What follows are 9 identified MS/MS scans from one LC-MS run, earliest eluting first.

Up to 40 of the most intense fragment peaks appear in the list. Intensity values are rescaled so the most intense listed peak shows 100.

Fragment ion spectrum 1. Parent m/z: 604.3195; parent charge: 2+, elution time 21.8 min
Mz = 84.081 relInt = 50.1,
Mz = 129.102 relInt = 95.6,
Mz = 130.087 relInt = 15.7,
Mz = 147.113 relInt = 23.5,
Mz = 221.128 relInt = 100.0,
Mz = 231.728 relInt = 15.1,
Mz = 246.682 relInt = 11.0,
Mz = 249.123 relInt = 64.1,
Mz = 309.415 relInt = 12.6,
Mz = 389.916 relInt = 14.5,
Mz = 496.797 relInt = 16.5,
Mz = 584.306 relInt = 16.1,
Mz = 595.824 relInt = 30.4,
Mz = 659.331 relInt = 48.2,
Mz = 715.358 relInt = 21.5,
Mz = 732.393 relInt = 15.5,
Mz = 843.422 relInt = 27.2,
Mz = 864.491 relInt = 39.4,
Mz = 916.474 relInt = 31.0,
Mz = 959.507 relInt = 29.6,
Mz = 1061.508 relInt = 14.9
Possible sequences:
#1 KYASVPSEQAK (probable)
#2 TFVQQAKEEK (outside chance)
Another sequence also explains some of the peaks.
Modified residues: none; Elemental formula: C53H86N14O18; Theoretical neutral mass: 1206.6245 Da; Matched intensity: 40%; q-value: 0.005; Protein match: Acetyl-coenzyme A carboxylase carboxyl transferase subunit beta (accD, A0ABM5LZR9); Protein positions: 11-21; Observed mass: 1206.624 Da
Peak annotations (top candidate): y1-H2O 129.102 | imm. K-NH3 84.081 | y6 659.331 | y9 916.474 | y1 147.113 | y1-NH3 130.087 | b10 1061.508

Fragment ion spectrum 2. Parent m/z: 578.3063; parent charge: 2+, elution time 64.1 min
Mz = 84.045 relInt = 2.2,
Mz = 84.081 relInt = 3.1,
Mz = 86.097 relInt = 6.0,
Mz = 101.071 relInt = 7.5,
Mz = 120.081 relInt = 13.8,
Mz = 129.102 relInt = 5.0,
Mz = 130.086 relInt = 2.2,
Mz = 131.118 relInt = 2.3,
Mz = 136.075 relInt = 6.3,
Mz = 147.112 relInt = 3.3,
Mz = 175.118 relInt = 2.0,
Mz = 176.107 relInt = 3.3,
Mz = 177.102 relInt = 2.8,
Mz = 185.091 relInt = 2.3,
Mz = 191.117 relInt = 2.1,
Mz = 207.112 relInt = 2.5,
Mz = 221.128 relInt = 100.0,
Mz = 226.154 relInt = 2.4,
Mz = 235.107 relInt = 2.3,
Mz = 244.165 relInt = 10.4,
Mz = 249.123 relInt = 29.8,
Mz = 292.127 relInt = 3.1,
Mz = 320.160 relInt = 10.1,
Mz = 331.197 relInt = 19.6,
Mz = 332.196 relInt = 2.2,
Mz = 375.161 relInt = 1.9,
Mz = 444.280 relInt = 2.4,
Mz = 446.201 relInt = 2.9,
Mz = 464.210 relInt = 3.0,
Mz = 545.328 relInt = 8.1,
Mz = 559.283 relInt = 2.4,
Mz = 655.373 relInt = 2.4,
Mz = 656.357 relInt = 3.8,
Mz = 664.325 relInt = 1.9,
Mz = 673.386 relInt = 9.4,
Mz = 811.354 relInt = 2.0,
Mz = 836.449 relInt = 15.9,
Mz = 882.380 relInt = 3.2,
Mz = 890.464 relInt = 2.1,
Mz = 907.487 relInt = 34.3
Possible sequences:
#1 TFAYQTISPK (secure)
Modified residues: none; Elemental formula: C54H82N12O16; Theoretical neutral mass: 1154.5972 Da; Matched intensity: 92%; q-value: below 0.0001; Protein match: Xaa-Pro dipeptidase (BATR1942_04690, A0ABM5LVU1); Protein positions: 237-246; Observed mass: 1154.598 Da
Peak annotations: a2 221.128 | y8 907.487 | b2 249.123 | y3 331.197 | y7 836.449 | imm. F 120.081 | y2 244.165 | b3 320.160 | y6 673.386 | y5 545.328 | imm. Q 101.071 | imm. Y 136.075 | imm. L/I 86.097 | y1-H2O 129.102 | y6-NH3 656.357 | y1 147.112 | int. YQ 292.127 | imm. K-NH3 84.081 | int. AYQT 464.210 | int. AY-CO 207.112 | y2-H2O 226.154 | y6-H2O 655.373 | y4 444.280 | int. AY 235.107 | int. SP 185.091 | y1-NH3 130.086 | imm. Q-NH3 84.045 | y8-NH3 890.464

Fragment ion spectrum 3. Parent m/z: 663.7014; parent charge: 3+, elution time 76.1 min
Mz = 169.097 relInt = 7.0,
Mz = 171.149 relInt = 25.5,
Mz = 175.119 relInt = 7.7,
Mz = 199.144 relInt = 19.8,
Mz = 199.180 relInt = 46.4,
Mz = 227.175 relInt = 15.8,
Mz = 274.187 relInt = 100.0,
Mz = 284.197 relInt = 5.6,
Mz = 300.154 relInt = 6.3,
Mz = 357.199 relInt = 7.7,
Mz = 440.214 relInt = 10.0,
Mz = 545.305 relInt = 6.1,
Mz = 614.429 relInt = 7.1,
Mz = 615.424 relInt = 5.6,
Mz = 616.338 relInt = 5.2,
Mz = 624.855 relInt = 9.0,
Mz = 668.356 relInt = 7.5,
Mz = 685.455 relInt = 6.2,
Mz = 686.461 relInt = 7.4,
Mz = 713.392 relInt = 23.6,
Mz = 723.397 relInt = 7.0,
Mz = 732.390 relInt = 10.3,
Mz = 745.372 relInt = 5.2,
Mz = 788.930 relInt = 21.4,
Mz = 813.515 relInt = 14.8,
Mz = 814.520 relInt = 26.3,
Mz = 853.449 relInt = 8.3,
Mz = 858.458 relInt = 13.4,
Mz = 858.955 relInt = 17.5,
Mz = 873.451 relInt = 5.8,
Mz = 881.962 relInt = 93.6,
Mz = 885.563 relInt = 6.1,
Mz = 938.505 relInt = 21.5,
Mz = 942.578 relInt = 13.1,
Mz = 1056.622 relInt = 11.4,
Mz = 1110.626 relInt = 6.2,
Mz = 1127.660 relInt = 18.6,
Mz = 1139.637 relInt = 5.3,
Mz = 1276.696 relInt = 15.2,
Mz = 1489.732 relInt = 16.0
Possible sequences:
#1 LLGELQSLREHPAVGDVR (secure)
Modified residues: none; Elemental formula: C86H145N27O27; Theoretical neutral mass: 1988.0803 Da; Matched intensity: 70%; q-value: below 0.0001; Protein match: Aminotransferase (BATR1942_02230, A0ABM5LUG0); Protein positions: 346-363; Observed mass: 1988.082 Da
Peak annotations: y2 274.187 | y16 2+ 881.962 | a2 199.180 | y7 713.392 | y17 2+ 938.505 | y14 2+ 788.930 | b16 2+ 13C 858.955 | b2 227.175 | b11 1276.696 | b16 2+ 858.458 | y13 2+ 732.390 | int. PAVGD 440.214 | y15 2+ 853.449 | y7 2+ 357.199 | y1 175.119 | y12 2+ 668.356 | b7-H2O 723.397 | int. PA 169.097 | int. LGE 300.154 | y5 545.305 | y16-NH3 2+ 873.451 | b3 284.197 | b10 1139.637 | y6 616.338

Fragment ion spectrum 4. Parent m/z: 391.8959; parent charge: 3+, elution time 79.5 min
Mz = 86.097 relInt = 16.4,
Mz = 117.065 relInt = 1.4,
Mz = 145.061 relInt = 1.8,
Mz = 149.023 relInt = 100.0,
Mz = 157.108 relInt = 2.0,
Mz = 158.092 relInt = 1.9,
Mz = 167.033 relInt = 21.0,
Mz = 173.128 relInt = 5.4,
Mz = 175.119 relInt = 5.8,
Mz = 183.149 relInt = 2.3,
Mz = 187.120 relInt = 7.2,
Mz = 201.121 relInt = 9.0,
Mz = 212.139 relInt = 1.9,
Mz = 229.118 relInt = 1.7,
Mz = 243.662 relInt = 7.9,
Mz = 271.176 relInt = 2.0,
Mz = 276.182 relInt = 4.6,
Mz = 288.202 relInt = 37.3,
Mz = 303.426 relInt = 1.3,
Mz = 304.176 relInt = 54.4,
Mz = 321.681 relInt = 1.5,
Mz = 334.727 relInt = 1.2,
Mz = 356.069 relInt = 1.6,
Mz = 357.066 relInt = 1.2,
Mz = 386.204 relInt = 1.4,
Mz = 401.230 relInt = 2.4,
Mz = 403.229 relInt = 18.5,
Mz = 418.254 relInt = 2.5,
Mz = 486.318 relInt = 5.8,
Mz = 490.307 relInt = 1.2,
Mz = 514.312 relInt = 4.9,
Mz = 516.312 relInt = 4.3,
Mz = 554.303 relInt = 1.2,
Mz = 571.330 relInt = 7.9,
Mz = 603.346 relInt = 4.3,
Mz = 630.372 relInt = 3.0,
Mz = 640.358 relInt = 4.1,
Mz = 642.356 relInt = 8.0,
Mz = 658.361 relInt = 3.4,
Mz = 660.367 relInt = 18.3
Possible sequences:
#1 RFPIGSIDLR (secure)
Modified residues: none; Elemental formula: C53H88N16O14; Theoretical neutral mass: 1172.6666 Da; Matched intensity: 59%; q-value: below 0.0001; Protein match: lipoate--protein ligase (BATR1942_02735, A0ABM5LUJ0); Protein positions: 256-265; Observed mass: 1172.666 Da
Peak annotations: b2 304.176 | y2 288.202 | y3 403.229 | y6 660.367 | imm. L/I 86.097 | b3 2+ 201.121 | y6-H2O 642.356 | b5 571.330 | y1 175.119 | a4 486.318 | b4 514.312 | a2 276.182 | y5 603.346 | y4 516.312 | b6-H2O 640.358 | b6 658.361 | a6 630.372 | b3 401.230 | y2-NH3 271.176 | y1-H2O 157.108 | y1-NH3 158.092 | int. GS 145.061 | int. ID 229.118 | y6-H2O 2+ 321.681 | int. GS-CO 117.065 | y3-NH3 386.204 | b5-NH3 554.303

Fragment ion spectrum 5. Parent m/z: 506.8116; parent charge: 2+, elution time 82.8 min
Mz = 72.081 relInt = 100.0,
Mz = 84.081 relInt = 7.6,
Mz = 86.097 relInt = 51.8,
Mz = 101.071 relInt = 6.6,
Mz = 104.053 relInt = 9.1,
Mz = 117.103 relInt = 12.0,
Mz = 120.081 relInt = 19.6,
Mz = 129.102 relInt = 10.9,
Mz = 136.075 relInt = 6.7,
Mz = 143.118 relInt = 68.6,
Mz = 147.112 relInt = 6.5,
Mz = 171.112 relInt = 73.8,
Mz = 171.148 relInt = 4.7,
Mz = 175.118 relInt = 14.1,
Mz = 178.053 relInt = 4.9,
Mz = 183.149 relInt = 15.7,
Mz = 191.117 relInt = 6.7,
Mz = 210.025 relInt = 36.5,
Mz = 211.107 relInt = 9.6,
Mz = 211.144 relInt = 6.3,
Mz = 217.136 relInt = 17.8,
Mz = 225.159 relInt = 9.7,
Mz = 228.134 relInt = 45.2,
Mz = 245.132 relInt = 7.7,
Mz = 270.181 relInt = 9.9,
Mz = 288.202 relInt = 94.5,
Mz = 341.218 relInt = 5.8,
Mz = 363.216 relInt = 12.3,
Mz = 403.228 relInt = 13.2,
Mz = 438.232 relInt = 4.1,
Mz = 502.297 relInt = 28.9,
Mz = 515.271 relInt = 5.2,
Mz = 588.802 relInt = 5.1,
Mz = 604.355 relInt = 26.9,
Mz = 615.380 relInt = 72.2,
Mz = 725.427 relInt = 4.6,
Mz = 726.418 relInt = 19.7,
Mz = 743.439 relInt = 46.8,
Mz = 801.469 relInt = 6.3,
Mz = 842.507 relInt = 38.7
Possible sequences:
#1 AVVQIVDLR (secure)
Modified residues: none; Elemental formula: C45H81N13O13; Theoretical neutral mass: 1011.6077 Da; Matched intensity: 74%; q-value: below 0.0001; Protein match: Probable GTP-binding protein EngB (engB, A0ABM5LZG4); Protein positions: 108-116; Observed mass: 1011.609 Da
Peak annotations: imm. V 72.081 | y2 288.202 | b2 171.112 | y5 615.380 | a2 143.118 | imm. L/I 86.097 | y6 743.439 | int. VQ 228.134 | y7 842.507 | y4 502.297 | y6-NH3 726.418 | y1 175.118 | y3 403.228 | y6-H2O 2+ 363.216 | b3 270.181 | imm. Q 101.071 | int. VQI 341.218

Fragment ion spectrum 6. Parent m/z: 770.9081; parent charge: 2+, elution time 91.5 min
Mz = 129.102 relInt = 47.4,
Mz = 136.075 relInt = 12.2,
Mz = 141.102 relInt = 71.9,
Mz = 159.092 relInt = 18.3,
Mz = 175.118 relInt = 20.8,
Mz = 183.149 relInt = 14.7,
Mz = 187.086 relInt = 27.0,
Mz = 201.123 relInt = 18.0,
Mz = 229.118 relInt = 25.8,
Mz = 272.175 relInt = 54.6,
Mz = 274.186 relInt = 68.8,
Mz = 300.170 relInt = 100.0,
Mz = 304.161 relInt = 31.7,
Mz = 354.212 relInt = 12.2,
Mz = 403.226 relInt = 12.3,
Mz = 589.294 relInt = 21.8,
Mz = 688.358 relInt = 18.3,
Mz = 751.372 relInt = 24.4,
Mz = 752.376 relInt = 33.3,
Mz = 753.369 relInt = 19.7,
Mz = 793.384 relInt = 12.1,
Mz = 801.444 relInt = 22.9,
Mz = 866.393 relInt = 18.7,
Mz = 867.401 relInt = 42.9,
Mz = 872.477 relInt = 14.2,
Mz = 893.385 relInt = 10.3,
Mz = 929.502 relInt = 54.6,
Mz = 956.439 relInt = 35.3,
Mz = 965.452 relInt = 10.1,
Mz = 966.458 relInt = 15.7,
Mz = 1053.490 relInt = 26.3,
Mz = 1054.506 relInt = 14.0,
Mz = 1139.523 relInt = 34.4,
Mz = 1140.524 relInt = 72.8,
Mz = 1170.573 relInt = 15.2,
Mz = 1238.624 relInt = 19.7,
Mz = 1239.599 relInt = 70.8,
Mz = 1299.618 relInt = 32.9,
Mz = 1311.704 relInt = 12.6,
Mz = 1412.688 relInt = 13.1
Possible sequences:
#1 KIETIYNFIDER (probable)
Modified residues: none; Elemental formula: C70H109N17O22; Theoretical neutral mass: 1539.7933 Da; Matched intensity: 14%; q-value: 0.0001; Protein match: N-acetyl-alpha-D-glucosaminyl L-malate synthase BshA (BATR1942_09095, A0ABM5LXX0); Protein positions: 168-179; Observed mass: 1539.802 Da
Peak annotations: y7 956.439 | y10 1299.618 | y2 304.161 | y1 175.118 | y9 1170.573 | y11 1412.688 | imm. Y 136.075 | y6 793.384

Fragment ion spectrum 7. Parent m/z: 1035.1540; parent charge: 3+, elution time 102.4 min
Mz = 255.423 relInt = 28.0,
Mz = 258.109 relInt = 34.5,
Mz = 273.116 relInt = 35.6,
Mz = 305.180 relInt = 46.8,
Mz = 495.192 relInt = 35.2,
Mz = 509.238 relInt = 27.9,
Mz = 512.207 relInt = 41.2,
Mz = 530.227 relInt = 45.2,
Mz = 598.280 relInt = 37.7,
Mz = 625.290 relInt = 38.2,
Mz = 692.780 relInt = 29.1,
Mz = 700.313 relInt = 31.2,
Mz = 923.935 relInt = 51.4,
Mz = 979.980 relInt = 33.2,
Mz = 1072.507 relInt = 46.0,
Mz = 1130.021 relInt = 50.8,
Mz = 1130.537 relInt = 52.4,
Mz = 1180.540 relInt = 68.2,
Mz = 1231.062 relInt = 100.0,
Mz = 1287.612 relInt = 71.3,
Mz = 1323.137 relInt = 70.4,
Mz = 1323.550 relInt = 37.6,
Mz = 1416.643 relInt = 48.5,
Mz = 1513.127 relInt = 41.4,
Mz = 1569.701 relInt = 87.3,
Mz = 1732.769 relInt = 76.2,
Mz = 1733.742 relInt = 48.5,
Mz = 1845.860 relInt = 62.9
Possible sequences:
#1 SGQGEALTTDNAILYGMADENKDYQLTGK (probable)
Modified residues: none; Elemental formula: C131H207N35O50S; Theoretical neutral mass: 3102.4452 Da; Matched intensity: 66%; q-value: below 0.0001; Protein match: Glutamine ABC transporter (Glutamine-binding lipoprotein) (BATR1942_11435, A0ABM5LZH1); Protein positions: 198-226; Observed mass: 3102.440 Da
Peak annotations: y22 2+ 1231.062 | y14 1569.701 | y15 1732.769 | y23 2+ 1287.612 | y24 2+ 1323.137 | y21 2+ 1180.540 | y16 1845.860 | y20 2+ 1130.021 | y3 305.180 | y19 2+ 1072.507 | b6 530.227 | b6-H2O 512.207 | b7-H2O 625.290 | b3 273.116 | int. GEA 258.109 | y17 2+ 979.980

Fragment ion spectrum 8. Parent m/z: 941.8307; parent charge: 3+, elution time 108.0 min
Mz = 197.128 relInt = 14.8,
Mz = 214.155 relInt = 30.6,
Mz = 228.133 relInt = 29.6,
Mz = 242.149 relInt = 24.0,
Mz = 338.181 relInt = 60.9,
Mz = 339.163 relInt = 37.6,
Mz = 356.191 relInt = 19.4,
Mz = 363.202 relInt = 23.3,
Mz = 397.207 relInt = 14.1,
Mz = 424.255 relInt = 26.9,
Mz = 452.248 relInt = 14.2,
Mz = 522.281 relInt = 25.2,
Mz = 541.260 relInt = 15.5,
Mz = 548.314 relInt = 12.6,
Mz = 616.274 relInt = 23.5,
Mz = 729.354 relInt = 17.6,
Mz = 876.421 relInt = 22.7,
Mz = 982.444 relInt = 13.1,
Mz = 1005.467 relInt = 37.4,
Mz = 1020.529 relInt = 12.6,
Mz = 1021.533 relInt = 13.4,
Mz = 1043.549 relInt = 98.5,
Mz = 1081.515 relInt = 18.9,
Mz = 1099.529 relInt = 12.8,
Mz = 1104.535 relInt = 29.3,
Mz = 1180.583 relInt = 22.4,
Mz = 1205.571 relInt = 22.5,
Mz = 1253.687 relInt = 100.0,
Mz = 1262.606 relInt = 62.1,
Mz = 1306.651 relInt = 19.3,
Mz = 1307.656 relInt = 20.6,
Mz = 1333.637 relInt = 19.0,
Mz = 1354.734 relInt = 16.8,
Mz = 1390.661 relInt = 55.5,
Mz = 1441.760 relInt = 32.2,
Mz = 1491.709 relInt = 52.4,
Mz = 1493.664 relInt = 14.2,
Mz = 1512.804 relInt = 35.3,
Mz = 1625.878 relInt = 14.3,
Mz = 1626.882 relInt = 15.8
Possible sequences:
#1 QLNIEEGDTVVIASTPIPGHELIYSK (probable)
Modified residues: none; Elemental formula: C126H203N31O42; Theoretical neutral mass: 2822.4702 Da; Matched intensity: 55%; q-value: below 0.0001; Protein match: Ribonuclease J (rnj, A0ABN3ZBL5); Protein positions: 319-344; Observed mass: 2822.470 Da
Peak annotations: y11 1253.687 | y9 1043.549 | b3-H2O 338.181 | b3-NH3 339.163 | y14 1512.804 | y13 1441.760 | a2 214.155 | int. LN 228.133 | y9 2+ 522.281 | b2 242.149 | b11-H2O 1180.583 | b3 356.191 | b10-H2O 1081.515 | y12 1354.734 | y15 13C 1626.882 | y15 1625.878 | b4-NH3 452.248 | y3 397.207 | b9-H2O 982.444 | b10 1099.529

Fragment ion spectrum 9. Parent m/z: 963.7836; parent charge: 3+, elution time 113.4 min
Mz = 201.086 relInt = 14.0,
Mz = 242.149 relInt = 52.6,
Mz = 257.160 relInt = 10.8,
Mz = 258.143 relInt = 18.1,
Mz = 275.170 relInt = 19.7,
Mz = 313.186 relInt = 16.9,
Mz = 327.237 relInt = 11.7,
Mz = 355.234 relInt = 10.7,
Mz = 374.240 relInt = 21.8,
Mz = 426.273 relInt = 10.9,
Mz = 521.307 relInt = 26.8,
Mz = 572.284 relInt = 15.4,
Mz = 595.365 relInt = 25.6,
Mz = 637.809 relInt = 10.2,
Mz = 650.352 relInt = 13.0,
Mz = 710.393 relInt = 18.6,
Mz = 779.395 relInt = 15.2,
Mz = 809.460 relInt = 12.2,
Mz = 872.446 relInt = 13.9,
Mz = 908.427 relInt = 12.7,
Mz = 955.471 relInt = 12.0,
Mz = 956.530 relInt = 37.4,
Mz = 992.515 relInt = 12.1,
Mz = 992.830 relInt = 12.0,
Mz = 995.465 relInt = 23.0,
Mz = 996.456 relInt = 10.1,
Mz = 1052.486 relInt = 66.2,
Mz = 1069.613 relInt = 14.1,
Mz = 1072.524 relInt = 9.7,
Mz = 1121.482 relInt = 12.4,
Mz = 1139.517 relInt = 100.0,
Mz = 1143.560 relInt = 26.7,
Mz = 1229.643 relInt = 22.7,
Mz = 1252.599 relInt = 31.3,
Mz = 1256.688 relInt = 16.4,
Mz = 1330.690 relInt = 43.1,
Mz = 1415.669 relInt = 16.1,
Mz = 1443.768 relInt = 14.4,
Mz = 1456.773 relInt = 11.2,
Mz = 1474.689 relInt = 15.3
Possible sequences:
#1 GIAIASGNDSSVAMAEYISGSEEEFVQK (secure)
Modified residues: none; Elemental formula: C123H193N31O47S; Theoretical neutral mass: 2888.3386 Da; Matched intensity: 61%; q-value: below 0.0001; Protein match: serine-type D-Ala-D-Ala carboxypeptidase (BATR1942_10020, A0ABM5LYH5); Protein positions: 119-146; Observed mass: 2888.329 Da
Peak annotations: y10 1139.517 | y9 1052.486 | b3 242.149 | y11 1252.599 | y4 521.307 | b13 1143.560 | y8 995.465 | y3 374.240 | y2 275.170 | y2-NH3 258.143 | y12 1415.669 | b16 1474.689 | y6 779.395 | int. AE 201.086 | y5 650.352 | y7 908.427 | a4 327.237 | b5 426.273 | y2-H2O 257.160 | b4 355.234 | b12 1072.524

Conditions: Organism: Bacillus atrophaeus ATCC 9372. Conditions of this sample: strain: ATCC 9372; material: spores; extract: SDS-PAGE single band, trypsin digest. Cleaved with trypsin. Mass spectrometer: Q Exactive HF.